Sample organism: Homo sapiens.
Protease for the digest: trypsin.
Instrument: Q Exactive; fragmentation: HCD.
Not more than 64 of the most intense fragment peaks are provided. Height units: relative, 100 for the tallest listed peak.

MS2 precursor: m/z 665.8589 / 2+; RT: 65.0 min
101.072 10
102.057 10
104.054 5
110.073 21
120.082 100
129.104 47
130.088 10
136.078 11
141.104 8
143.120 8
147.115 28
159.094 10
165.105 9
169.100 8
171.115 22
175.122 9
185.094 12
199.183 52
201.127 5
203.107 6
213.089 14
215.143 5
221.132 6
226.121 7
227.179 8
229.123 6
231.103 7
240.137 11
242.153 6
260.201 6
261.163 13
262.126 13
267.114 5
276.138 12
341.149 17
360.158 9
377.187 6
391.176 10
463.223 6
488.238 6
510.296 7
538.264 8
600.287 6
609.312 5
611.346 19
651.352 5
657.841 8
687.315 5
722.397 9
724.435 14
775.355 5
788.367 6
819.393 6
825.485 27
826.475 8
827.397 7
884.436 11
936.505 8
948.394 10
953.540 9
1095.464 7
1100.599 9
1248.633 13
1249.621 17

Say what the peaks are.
{"120.082": "imm(F)", "129.104": "y1-H2O", "147.115": "y1", "825.485": "y7", "611.346": "y5", "724.435": "y6", "213.089": "b2-H2O", "136.078": "imm(Y)", "101.072": "imm(Q)", "102.057": "a1", "130.088": "y1-NH3", "360.158": "b3-H2O", "953.540": "y8", "1100.599": "y9", "936.505": "y8-NH3", "231.103": "b2", "510.296": "y4", "260.201": "y2", "203.107": "a2", "377.187": "internal-TFQ"}

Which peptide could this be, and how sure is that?
ETFQTITSYIK (confidence 99%)

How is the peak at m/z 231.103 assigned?
m/z 231.103 is assigned as b2, that is, the first 2 residues (ET), charge 1+.

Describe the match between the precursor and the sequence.
The computed m/z is 665.8481; the error is therefore +16.2 ppm.

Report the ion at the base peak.
For m/z 120.082, the assignment is imm(F): the immonium ion of phenylalanine.

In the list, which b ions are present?
b2.